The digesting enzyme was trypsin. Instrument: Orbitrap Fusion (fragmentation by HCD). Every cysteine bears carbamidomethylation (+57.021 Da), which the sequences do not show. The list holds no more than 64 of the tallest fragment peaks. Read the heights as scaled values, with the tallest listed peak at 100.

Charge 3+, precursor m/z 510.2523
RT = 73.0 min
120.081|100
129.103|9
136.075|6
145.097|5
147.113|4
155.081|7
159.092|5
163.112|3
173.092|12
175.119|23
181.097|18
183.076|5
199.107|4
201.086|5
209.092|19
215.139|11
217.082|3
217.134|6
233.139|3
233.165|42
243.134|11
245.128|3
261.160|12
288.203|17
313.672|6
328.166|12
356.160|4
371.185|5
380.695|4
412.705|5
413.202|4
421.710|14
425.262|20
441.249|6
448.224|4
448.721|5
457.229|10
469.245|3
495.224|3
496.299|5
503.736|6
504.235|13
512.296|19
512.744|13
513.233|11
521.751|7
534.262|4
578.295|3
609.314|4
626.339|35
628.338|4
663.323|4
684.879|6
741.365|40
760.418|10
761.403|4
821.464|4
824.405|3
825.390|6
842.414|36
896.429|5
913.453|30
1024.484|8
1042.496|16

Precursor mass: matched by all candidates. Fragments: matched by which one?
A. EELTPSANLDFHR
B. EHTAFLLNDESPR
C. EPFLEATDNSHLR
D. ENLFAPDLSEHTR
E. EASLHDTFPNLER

Answer: C (EPFLEATDNSHLR). Matching b and y ions: 1 for A, 1 for B, 15 for C, 2 for D and 3 for E.

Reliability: high
Assigned peaks: 120.081 = imm(F), 145.097 = int(AT-28), 155.081 = int(AT-18), 173.092 = int(AT), 175.119 = y1, 183.076 = int(EA-18), 199.107 = a2, 201.086 = int(EA), 209.092 = b2-18, 215.139 = int(LE-28), 217.082 = int(TD), 217.134 = int(PF-28), 233.165 = int(FL-28), 243.134 = int(LE), 245.128 = int(PF), 261.160 = int(FL), 288.203 = y2, 313.672 = y5^2, 356.160 = b3-18, 371.185 = y6^2, 412.705 = y7-18^2, 413.202 = y7-17^2, 421.710 = y7^2, 425.262 = y3, 448.224 = y8-18^2, 448.721 = y8-17^2, 457.229 = y8^2, 469.245 = b4-18, 512.296 = y4, 512.744 = y9-18^2, 513.233 = y9-17^2, 521.751 = y9^2, 578.295 = y10^2, 609.314 = y5-17, 626.339 = y5, 741.365 = y6, 824.405 = y7-18, 825.390 = y7-17, 842.414 = y7, 896.429 = y8-17, 913.453 = y8, 1024.484 = y9-18, 1042.496 = y9